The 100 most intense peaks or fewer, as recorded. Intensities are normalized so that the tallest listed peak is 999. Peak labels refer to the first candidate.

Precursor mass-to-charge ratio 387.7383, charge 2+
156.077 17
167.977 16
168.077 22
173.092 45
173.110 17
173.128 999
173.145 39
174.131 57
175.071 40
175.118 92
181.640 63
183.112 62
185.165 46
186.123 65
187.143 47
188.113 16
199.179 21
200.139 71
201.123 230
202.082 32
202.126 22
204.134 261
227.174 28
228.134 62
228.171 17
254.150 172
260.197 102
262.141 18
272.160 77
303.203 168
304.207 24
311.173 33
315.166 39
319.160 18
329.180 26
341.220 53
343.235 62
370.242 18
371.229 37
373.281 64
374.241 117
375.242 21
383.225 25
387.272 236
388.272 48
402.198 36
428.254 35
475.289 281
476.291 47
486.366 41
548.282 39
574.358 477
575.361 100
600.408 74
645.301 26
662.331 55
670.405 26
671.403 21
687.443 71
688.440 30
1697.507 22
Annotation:
  204.134 y(2)
  303.203 y(3)
  374.241 y(4)
  475.289 y(5)
  574.358 y(6)
  687.443 y(7)
  201.123 b(2)
  186.123 y(2)-H2O
  670.405 y(7)-NH3
  183.112 b(2)-H2O
  383.225 b(4)-H2O
  173.128 a(2)
  173.092 internal-TA
  228.134 internal-AVG
  254.150 internal-VTA-H2O
  272.160 internal-VTA
  329.180 internal-TAVG
  371.229 internal-VTAV
  174.131 a(2) M+1
  202.126 b(2) M+1
  304.207 y(3) M+1
  375.242 y(4) M+1
  476.291 y(5) M+1
  575.361 y(6) M+1
  671.403 y(7)-NH3 M+1
Best candidate: SLVTAVGK
Confidence in the match: 0.99
Matched intensity: 68%; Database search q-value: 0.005; Protein's organism: Saccharomyces cerevisiae; Residues whose order the peaks leave open: G7-K8

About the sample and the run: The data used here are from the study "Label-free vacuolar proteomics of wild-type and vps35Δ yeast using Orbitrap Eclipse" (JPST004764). Sample from Saccharomyces cerevisiae. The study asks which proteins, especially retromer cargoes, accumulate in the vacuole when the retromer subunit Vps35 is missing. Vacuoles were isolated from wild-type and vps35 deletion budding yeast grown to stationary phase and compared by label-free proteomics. Vacuole isolation from stationary-phase cells; digestion with the Preomics iST kit; label-free DDA on an Orbitrap Eclipse with FAIMS (-45/-65 V); Proteome Discoverer search against UniProt yeast, 1% FDR. Sample details: strain: BY4741; material: isolated vacuoles; genotype: vps35 deletion; time: stationary phase. Digestion of the proteins employed trypsin. The instrument was Orbitrap Eclipse, and the fragmentation method was HCD.